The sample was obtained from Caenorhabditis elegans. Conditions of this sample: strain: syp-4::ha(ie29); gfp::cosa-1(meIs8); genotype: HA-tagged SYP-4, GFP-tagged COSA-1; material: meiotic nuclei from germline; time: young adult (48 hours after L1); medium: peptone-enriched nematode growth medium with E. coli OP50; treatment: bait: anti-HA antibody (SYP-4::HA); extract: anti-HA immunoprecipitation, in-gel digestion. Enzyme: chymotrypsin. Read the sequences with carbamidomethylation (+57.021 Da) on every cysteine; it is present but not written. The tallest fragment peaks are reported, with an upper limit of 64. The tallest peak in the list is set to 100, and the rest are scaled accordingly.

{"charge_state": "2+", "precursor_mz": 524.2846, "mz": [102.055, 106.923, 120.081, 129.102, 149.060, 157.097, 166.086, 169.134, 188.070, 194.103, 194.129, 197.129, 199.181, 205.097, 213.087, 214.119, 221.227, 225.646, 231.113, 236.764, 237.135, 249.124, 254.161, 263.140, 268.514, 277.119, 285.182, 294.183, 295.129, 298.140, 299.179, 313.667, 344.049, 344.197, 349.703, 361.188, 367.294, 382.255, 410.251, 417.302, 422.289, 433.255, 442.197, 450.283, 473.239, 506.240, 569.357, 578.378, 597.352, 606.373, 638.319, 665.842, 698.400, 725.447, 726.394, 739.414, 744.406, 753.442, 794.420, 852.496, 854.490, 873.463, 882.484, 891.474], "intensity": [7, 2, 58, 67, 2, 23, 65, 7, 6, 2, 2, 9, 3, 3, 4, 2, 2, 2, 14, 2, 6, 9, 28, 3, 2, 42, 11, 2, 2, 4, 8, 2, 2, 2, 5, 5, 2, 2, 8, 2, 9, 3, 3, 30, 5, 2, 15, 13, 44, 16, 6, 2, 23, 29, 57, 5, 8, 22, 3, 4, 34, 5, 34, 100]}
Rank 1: GVPRPVFEF
Reliability: near certain, 99%
Elemental formula: C51H74N12O12
Precursor mass error: -0.3 ppm
Explained intensity: 80%
Backbone bonds with an ion: 6 of 8
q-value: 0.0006
Protein match: RNA helicase (ddx-17, Q9XUW5)
Protein positions: 124-132
Species: Caenorhabditis elegans
Observed mass: 1046.555 Da
Order not fixed by the main ion series: G1-V2, P5-V6
Peak labels: 891.474 -> y7, 129.102 -> a2, 166.086 -> y1, 120.081 -> imm(F), 726.394 -> internal-PRPVFE, 597.352 -> internal-PRPVF, 277.119 -> y2-H2O, 854.490 -> a8, 882.484 -> b8, 450.283 -> internal-VPRP, 725.447 -> a7, 254.161 -> internal-PR, 157.097 -> b2, 753.442 -> b7, 606.373 -> b6, 578.378 -> a6, 197.129 -> internal-VP, 410.251 -> b4, 102.055 -> imm(E), 169.134 -> internal-VP-CO, 638.319 -> y5, 473.239 -> internal-PVFE, 873.463 -> y7-H2O, 442.197 -> y3, 794.420 -> y6, 295.129 -> y2, 382.255 -> a4, 344.197 -> internal-PVF